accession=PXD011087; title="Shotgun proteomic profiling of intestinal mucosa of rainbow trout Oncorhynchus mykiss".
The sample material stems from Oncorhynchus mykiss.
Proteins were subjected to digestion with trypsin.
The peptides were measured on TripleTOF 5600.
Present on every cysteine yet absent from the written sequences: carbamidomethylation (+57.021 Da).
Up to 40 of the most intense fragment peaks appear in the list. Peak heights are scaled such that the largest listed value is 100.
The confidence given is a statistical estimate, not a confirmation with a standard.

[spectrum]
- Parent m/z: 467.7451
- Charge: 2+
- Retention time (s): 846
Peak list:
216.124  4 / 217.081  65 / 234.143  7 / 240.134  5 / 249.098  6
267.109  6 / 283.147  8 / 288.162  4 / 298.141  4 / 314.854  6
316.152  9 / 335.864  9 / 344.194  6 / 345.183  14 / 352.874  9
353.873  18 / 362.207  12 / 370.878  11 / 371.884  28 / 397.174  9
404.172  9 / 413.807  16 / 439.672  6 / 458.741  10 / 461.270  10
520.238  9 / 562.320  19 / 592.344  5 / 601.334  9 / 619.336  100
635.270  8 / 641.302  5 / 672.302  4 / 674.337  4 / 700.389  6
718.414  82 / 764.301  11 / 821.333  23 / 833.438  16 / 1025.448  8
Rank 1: TDVGTVQSK (confidence 99%)
Modifications: none | Monoisotopic mass: 933.4767 Da | Mass error: -1.2 ppm | Explained intensity: 62% | Neutral mass: 933.476 Da
Interpreted peaks:
234.14 y2+
362.21 y3+
461.27 y4+
562.32 y5+
619.34 y6+
718.41 y7+
833.44 y8+
217.08 b2+
316.15 b3+
344.19 y3-H2O+
345.18 y3-NH3+
601.33 y6-H2O+
700.39 y7-H2O+
298.14 b3-H2O+
458.74 parent-H2O++